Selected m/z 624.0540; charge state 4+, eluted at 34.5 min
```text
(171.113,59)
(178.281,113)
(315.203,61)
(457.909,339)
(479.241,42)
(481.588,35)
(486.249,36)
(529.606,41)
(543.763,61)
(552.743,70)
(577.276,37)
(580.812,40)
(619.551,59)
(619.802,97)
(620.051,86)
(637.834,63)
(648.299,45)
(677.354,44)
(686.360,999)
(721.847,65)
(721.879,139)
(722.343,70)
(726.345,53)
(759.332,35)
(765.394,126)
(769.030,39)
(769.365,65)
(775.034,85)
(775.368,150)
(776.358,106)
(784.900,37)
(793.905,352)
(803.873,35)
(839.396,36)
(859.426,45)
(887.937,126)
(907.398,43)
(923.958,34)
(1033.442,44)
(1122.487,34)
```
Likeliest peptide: GLFSNEAGMGSAPNAAATAHVSHPAK (prob. 90%)
Formula: C106H165N33O35S
Precursor mass error: +0.1 ppm
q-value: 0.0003
Source protein: Amino-acid carrier protein AlsT (alsT, Q45068)
Location: 264-289
Taxon: Bacillus subtilis
Order not fixed by the main ion series: G1-L2, F3-E6, A15-H23, P24-K26
Peak labels: {"171.113": "b2", "315.203": "y3", "457.909": "y14³⁺", "481.588": "y15³⁺", "529.606": "y17³⁺", "580.812": "y12²⁺", "619.551": "p-H2O⁴⁺", "619.802": "p-NH3⁴⁺", "620.051": "p-NH3⁴⁺ iso1", "637.834": "y13²⁺", "648.299": "b6", "677.354": "y14-H2O²⁺", "686.360": "y14²⁺", "721.879": "y15²⁺", "759.332": "b8-NH3", "765.394": "y16²⁺", "775.034": "y24³⁺", "775.368": "y24³⁺ iso1", "776.358": "b8", "784.900": "y17-H2O²⁺", "793.905": "y17²⁺", "859.426": "y18²⁺", "887.937": "y19²⁺", "907.398": "b9", "1033.442": "b11-H2O", "1122.487": "b12"}

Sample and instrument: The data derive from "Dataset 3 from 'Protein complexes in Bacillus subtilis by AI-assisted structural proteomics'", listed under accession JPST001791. Material from Bacillus subtilis subsp. subtilis str. 168 was analysed. Sample details: strain: 168; material: cells, soluble proteome; treatment: in-cell crosslinking with DSSO; extract: crosslinked peptides enriched by cation exchange and size exclusion chromatography. enzyme=trypsin. Which instrument? Orbitrap Fusion Lumos.